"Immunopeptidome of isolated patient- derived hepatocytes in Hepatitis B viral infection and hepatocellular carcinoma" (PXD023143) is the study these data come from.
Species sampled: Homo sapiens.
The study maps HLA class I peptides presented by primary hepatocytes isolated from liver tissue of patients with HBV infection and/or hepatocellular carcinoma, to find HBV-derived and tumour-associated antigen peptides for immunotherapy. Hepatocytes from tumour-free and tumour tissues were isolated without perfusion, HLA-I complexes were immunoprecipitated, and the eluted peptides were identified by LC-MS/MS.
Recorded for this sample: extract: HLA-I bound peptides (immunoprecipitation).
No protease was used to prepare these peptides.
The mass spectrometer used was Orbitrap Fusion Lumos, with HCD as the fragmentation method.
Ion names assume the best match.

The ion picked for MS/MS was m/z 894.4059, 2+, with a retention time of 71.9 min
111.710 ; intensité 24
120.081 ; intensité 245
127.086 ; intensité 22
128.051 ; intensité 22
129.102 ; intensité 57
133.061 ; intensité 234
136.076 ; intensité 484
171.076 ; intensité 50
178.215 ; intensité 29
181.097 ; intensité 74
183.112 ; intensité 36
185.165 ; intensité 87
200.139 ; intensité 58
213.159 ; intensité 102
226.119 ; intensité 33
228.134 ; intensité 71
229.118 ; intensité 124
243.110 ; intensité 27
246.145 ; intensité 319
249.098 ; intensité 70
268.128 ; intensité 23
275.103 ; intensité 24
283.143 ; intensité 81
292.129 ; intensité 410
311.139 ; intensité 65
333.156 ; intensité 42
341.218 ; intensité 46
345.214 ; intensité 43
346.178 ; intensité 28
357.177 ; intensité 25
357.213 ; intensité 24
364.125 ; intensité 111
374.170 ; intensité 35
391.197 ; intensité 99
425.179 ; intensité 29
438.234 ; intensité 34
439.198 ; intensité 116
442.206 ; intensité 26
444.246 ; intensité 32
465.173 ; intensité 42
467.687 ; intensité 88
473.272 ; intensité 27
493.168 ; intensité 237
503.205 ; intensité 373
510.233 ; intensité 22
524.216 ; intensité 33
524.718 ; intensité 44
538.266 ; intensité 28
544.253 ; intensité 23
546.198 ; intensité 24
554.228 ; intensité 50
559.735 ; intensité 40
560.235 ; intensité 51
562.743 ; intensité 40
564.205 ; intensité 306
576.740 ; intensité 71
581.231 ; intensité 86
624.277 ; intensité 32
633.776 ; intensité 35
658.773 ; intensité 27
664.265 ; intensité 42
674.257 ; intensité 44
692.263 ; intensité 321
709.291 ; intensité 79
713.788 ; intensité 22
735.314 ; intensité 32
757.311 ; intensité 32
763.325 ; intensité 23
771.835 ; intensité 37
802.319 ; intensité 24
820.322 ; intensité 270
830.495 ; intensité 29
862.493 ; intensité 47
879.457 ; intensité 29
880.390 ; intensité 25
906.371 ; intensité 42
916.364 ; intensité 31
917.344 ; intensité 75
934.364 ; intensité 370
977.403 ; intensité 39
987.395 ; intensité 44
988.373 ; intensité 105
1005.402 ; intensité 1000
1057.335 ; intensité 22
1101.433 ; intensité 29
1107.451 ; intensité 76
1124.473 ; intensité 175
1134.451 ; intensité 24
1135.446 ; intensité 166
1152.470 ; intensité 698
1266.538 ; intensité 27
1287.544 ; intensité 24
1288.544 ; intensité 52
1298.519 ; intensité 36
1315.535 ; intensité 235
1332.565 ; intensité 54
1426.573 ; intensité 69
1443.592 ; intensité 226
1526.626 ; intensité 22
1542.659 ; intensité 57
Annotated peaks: y1 133.061; y2 246.145; y3 345.214; y4 473.272; b2 249.098; b3 364.125; b4 493.168; b5 564.205; b6 692.263; b7 820.322; b8 934.364; b8(2+) 467.687; b9 1005.402; b9(2+) 503.205; b10 1152.470; b10(2+) 576.740; b11 1315.535; b12 1443.592; b13 1542.659; b13(2+) 771.835; y2-18 228.134; y2-17 229.118; b5-18 546.198; b6-18 674.257; b7-18 802.319; b8-17 917.344; b9-18 987.395; b9-17 988.373; b10-18 1134.451; b10-17 1135.446; b11-17 1298.519; b12-17 1426.573; b12-17(2+) 713.788; b13-17(2+) 763.325; a4 465.173; a6 664.265; a8 906.371; a9 977.403; a10 1124.473; a11 1287.544; VL-28 internal 185.165; VL internal 213.159; QN internal 243.110; FY-28 internal 283.143; YQ internal 292.129; FY internal 311.139; NAF internal 333.156; QVL internal 341.218; YQV internal 391.197; FYQ internal 439.198; AQQN internal 442.206; AFYQ internal 510.233; FYQV internal 538.266; imm F 120.081; imm Y 136.076
ID: [Gln->pyro-Glu]-QHDEAQQNAFYQVLN
Assignment confidence: 99%
Alternatives: nothing close
Elemental formula: C78H110N22O27 | Precursor error: +3.4 ppm | Intensity explained: 83% | Source protein: Immunoglobulin G-binding protein A (spa, P38507) | Organism: Staphylococcus aureus | Measured neutral mass: 1786.797 Da